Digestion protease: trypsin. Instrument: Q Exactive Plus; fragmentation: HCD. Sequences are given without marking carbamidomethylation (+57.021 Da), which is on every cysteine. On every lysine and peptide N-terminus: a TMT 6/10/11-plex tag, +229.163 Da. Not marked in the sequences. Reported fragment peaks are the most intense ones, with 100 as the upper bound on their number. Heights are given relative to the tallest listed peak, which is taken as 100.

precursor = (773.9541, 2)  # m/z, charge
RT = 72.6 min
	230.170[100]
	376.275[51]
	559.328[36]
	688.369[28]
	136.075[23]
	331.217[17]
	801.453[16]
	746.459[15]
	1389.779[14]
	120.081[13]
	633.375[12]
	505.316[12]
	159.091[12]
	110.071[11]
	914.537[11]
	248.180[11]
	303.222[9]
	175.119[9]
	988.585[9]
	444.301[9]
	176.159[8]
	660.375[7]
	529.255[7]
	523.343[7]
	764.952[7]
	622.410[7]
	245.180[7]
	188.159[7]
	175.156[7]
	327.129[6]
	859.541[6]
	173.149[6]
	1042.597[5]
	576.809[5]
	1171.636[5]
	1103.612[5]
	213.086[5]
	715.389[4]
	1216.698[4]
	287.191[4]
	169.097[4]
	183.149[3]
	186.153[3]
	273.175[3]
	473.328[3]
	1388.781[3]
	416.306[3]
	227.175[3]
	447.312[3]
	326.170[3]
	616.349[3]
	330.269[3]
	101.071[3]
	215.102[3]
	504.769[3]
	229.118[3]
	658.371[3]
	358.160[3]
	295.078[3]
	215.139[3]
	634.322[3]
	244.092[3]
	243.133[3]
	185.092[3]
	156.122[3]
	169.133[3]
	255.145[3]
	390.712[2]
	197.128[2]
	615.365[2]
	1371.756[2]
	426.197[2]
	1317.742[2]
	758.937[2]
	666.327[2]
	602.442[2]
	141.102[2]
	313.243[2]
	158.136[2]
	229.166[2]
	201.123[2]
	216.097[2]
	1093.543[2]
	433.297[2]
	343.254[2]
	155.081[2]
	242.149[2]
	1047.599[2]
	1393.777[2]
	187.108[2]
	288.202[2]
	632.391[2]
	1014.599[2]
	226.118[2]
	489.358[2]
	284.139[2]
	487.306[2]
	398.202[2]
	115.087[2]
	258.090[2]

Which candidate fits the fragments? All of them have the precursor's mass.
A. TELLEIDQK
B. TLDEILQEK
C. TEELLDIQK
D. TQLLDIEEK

B - TLDEILQEK. How many b and y ions does each candidate match? 4 for A, 16 for B, 4 for C and 6 for D.

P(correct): 0.99
Fragment ions: 101.071 (imm(Q)), 230.170 (intact tag), 303.222 (a1), 331.217 (b1), 358.160 (int LDE), 376.275 (y1), 416.306 (a2), 444.301 (b2), 487.306 (y2-H2O), 505.316 (y2), 559.328 (b3), 615.365 (y3-H2O), 616.349 (y3-NH3), 633.375 (y3), 660.375 (a4), 688.369 (b4), 746.459 (y4), 764.952 (precursor-H2O++), 801.453 (b5), 859.541 (y5), 914.537 (b6), 988.585 (y6), 1014.599 (a7), 1042.597 (b7), 1103.612 (y7), 1171.636 (b8), 1216.698 (y8)